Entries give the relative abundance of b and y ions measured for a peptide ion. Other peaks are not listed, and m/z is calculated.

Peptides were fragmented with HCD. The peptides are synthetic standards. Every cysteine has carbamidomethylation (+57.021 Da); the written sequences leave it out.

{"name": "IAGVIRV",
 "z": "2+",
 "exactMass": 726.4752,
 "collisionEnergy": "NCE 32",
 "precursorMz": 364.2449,
 "peak_mz": [118.086,185.128,242.150,274.187,341.218,387.271,486.340,543.361,614.398],
 "int": [1.0,12.0,3.0,4.0,2.0,14.0,4.0,83.0,100.0],
 "assignment": ["y1","b2","b3","y2","b4","y3","y4","y5","y6"]}

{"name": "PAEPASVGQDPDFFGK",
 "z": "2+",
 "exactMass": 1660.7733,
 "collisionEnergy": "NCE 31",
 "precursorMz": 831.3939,
 "peak_mz": [147.113,169.097,204.134,298.140,351.203,395.193,466.230,498.271,553.262,613.298,652.330,682.828,709.352,710.351,747.349,825.378,837.410,952.437,953.436,1010.458,1109.526,1164.517,1196.558,1267.595,1311.585,1364.648,1493.691,1564.728],
 "int": [7.0,88.0,23.0,100.0,23.0,7.0,17.0,18.0,11.0,3.0,7.0,34.0,2.0,94.0,3.0,15.0,2.0,10.0,10.0,57.0,16.0,4.0,22.0,10.0,2.0,57.0,3.0,3.0],
 "assignment": ["y1","b2","y2","b3","y3","b4","b5","y4","b6","y5","b7","y13 2+","b8","y6","y14 2+","y7","b9","b10","y8","y9","y10","b12","y11","y12","b13","y13","y14","y15"]}

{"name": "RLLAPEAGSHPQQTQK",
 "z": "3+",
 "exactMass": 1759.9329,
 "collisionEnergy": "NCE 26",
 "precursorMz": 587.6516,
 "peak_mz": [365.198,433.728,454.314,516.783,541.273,629.339,680.409,693.368,729.389,743.892,807.921,895.500,1032.558],
 "int": [25.0,16.7,8.3,58.3,50.0,8.3,33.3,25.0,100.0,25.0,41.7,33.3,16.7],
 "assignment": ["y6 2+","y7 2+","b4","b10 2+","y10 2+","b12 2+","b6","b13 2+","y6","b14 2+","b15 2+","b9","b10"]}

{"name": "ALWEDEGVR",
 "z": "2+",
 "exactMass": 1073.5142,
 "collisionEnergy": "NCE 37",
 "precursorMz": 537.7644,
 "peak_mz": [175.119,185.128,274.187,331.209,371.208,445.704,460.251,500.250,575.278,704.321,890.400,1003.484],
 "int": [27.0,16.0,3.0,40.0,3.0,1.0,78.0,2.0,76.0,100.0,99.0,2.0],
 "assignment": ["y1","b2","y2","y3","b3","y7 2+","y4","b4","y5","y6","y7","y8"]}

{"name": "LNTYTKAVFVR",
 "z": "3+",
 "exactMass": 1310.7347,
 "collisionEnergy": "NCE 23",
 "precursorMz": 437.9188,
 "peak_mz": [175.119,211.132,228.134,274.187,329.182,360.232,410.756,421.256,492.287,520.324,542.811,599.833,719.456,792.425,820.504],
 "int": [2.0,2.0,21.0,3.0,2.0,2.0,8.0,20.0,19.0,6.0,100.0,89.0,2.0,4.0,5.0],
 "assignment": ["y1","y3 2+","b2","y2","b3","y6 2+","y7 2+","y3","y8 2+","y4","y9 2+","y10 2+","y6","b7","y7"]}

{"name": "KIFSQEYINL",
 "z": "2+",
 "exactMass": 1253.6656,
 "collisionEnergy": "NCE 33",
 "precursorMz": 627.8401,
 "peak_mz": [132.102,242.186,246.145,367.198,389.255,448.729,476.287,604.345,733.388,896.451,1009.535,1123.578],
 "int": [19.0,6.0,56.0,7.0,13.0,3.0,5.0,14.0,93.0,100.0,35.0,11.0],
 "assignment": ["y1","b2","y2","b6 2+","b3","b7 2+","b4","b5","b6","b7","b8","b9"]}

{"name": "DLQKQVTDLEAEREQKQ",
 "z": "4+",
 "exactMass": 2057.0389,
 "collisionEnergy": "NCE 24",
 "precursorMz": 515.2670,
 "peak_mz": [147.076,229.118,275.171,307.169,356.703,357.177,377.532,403.230,407.227,409.212,415.874,444.730,449.556,464.740,482.579,485.272,509.252,565.794,567.964,610.650,613.330,623.307,648.345,673.831,712.399,723.365,787.394,813.446,928.473],
 "int": [51.1,33.0,5.7,8.0,6.8,5.7,3.4,2.3,19.3,2.3,2.3,18.2,12.5,5.7,2.3,10.2,53.4,44.3,29.5,46.6,33.0,100.0,2.3,81.8,15.9,9.1,6.8,3.4,8.0],
 "assignment": ["y1","b2","y2","b5 2+","b6 2+","b3","y9 3+","y3","b7 2+","y6 2+","y10 3+","y7 2+","y11 3+","b8 2+","y12 3+","b4","y8 2+","y9 2+","y14 3+","y15 3+","b5","y10 2+","y16 3+","y11 2+","b6","y12 2+","y13 2+","b7","b8"]}

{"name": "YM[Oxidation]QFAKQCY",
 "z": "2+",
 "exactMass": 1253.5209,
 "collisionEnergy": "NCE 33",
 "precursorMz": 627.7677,
 "peak_mz": [182.081,311.106,342.112,439.165,470.170,537.231,546.236,598.265,657.270,669.302,785.365,816.371,913.424,944.429,1073.454,1091.465],
 "int": [42.0,100.0,70.0,56.0,27.0,5.0,13.0,88.0,12.0,81.0,8.0,69.0,20.0,38.0,5.0,10.0],
 "assignment": ["y1","b2","y2","b3","y3","b8 2+","y8 2+","y4","b5","y5","b6","y6","b7","y7","b8","y8"]}

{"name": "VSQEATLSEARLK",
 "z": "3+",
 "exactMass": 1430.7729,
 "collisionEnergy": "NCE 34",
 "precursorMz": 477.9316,
 "peak_mz": [147.113,187.108,244.171,260.197,315.166,352.208,408.751,416.298,444.209,459.274,487.335,494.793,559.314,616.378,623.344,643.341,666.859,703.410,729.378,816.494,917.541,988.579,1117.621],
 "int": [29.0,21.0,4.0,9.0,1.0,14.0,10.0,6.0,4.0,11.0,35.0,15.0,20.0,31.0,11.0,4.0,51.0,100.0,2.0,38.0,35.0,28.0,19.0],
 "assignment": ["y1","b2","y4 2+","y2","b3","y6 2+","y7 2+","y3","b4","y8 2+","y4","y9 2+","y10 2+","y5","y11 2+","b12 2+","y12 2+","y6","b7","y7","y8","y9","y10"]}

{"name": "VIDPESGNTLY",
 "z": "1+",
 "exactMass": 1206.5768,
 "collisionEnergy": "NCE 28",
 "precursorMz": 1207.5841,
 "peak_mz": [213.160,295.165,328.187,396.213,425.239,554.282,641.314,654.309,698.336,812.378,880.405,913.426,995.432,1026.510],
 "int": [2.0,2.0,9.0,1.0,2.0,15.0,21.0,14.0,20.0,29.0,100.0,50.0,18.0,42.0],
 "assignment": ["b2","y2","b3","y3","b4","b5","b6","y6","b7","b8","y8","b9","y9","b10"]}